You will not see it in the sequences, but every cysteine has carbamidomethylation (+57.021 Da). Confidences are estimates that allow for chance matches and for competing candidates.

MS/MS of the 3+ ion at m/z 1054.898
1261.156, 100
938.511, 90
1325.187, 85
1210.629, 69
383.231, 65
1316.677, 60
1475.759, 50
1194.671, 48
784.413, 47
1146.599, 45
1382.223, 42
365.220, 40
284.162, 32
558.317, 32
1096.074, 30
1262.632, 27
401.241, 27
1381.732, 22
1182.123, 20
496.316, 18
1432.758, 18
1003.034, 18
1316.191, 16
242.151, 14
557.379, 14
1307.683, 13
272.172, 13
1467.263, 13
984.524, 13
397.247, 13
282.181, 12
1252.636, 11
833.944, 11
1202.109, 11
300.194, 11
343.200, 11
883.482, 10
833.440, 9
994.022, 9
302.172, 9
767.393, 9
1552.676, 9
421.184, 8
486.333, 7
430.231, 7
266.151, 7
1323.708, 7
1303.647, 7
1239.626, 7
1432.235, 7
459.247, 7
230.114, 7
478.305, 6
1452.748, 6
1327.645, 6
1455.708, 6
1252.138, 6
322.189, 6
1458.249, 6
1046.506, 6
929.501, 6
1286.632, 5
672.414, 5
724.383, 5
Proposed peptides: {"VISTIQTGATWEPLGREEPLTVPEVHFR": "high, 99%"}
Modified residues: none
Calculated mass: 3161.6509 Da
Backbone bonds with an ion: 21 of 27
Precursor neutral mass: 3161.672 Da
Order not shown by the fragments: V1-I2, P13-L14, G15-R16, P19-L20, P23-E24, F27-R28
Fragment matches:
1261.156, 100 (y22^2)
938.511, 90 (y16^2)
1325.187, 85 (y23^2)
1210.629, 69 (y21^2)
383.231, 65 (b4-H2O)
1316.677, 60 (y23-NH3^2)
1475.759, 50 (y26^2)
1194.671, 48 (y10)
784.413, 47 (y6)
1146.599, 45 (y19^2)
1382.223, 42 (y24^2 13C)
365.220, 40 (unknown)
284.162, 32 (internal IST-H2O)
558.317, 32 (y4)
1096.074, 30 (y18^2)
1262.632, 27 (unknown)
401.241, 27 (b4)
1381.732, 22 (y24^2)
1182.123, 20 (y20^2)
496.316, 18 (b5-H2O)
1432.758, 18 (unknown)
1003.034, 18 (y17^2)
1316.191, 16 (y23-H2O^2)
242.151, 14 (internal IQ)
557.379, 14 (unknown)
1307.683, 13 (unknown)
272.172, 13 (unknown)
1467.263, 13 (y26-NH3^2)
984.524, 13 (y8)
397.247, 13 (unknown)
282.181, 12 (b3-H2O)
1252.636, 11 (y22-NH3^2)
833.944, 11 (y14^2 13C)
1202.109, 11 (y21-NH3^2)
300.194, 11 (b3)
343.200, 11 (internal TIQ)
883.482, 10 (y7)
833.440, 9 (y14^2)
994.022, 9 (y17-H2O^2)
302.172, 9 (internal IST)
767.393, 9 (y6-NH3)
1552.676, 9 (unknown)
421.184, 8 (unknown)
486.333, 7 (unknown)
430.231, 7 (internal STIQ)
266.151, 7 (unknown)
1323.708, 7 (y11)
1303.647, 7 (unknown)
1239.626, 7 (unknown)
1432.235, 7 (y25^2)
459.247, 7 (y3)
230.114, 7 (internal QT)
478.305, 6 (unknown)
1452.748, 6 (y12)
1327.645, 6 (unknown)
1455.708, 6 (unknown)
1252.138, 6 (y22-H2O^2)
322.189, 6 (y2)
1458.249, 6 (unknown)
1046.506, 6 (unknown)
929.501, 6 (y16-H2O^2)
1286.632, 5 (unknown)
672.414, 5 (unknown)
724.383, 5 (unknown)

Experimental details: Species in the dataset: Candidatus Kuenenia stuttgartensis and Candidatus Brocadia sapporoensis. Conditions of this sample: material: enrichment culture biomass. Peptides were generated by digestion with trypsin. Instrument = Q Exactive; fragmentation = HCD.